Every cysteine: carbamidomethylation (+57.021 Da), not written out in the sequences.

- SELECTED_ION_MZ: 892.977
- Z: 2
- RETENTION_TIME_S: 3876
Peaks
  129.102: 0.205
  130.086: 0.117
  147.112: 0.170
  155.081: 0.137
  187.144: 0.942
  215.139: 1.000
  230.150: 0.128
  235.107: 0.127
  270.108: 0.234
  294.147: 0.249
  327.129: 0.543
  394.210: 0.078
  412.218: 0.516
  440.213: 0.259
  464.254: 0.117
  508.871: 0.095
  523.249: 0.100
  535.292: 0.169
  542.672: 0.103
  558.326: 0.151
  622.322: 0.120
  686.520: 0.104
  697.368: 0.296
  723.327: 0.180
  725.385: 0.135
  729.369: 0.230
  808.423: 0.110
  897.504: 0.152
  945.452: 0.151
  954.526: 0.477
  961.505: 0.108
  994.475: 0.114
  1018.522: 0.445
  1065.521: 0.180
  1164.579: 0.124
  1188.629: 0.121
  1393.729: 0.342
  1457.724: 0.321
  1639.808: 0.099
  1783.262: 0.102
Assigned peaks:
147.112: y(1) +K
294.147: y(2) +M[+15.9949]
464.254: y(4) +AV
535.292: y(5) +A
622.322: y(6) +S
961.505: y(9) +PEI
1018.522: y(10) +G
1188.629: y(12) +GI
1457.724: y(15) +PGD
729.369: y(15)(2+)
215.139: b(2) +TL
129.102: y(1)-H2O
130.086: y(1)-NH3
230.150: y(2)-CH4SO
558.326: y(6)-CH4SO
897.504: y(9)-CH4SO
954.526: y(10)-CH4SO
1393.729: y(15)-CH4SO
697.368: y(15)-CH4SO(2+)
187.144: a(2)
155.081: int. PG
270.108: int. PGD
327.129: int. PGDG
440.213: int. PGDGI
Candidate: TLIPGDGIGPEISAAVM[+15.9949]K (confidence 99%)
Modifications: oxidation on M17; Molecular formula: C78H133N19O26S; Intensity explained: 75%; Bond coverage: 10 of 17; From protein: Isocitrate dehydrogenase [NAD] subunit alpha, mitochondrial (IDH3A, P50213); Organism: Homo sapiens; Measured neutral mass: 1783.939 Da; Order not fixed by the main ion series: T1-L2, P4-D6, G7-I8, P10-I12, A15-V16

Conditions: Sample: Homo sapiens. The sample: clinical group: histologically normal; time: adult; material: heart; extract: basic reversed-phase peptide fractionation; method: basic reversed-phase fractionation, LTQ Orbitrap Elite; fraction: 18. Which fragmentation method? HCD.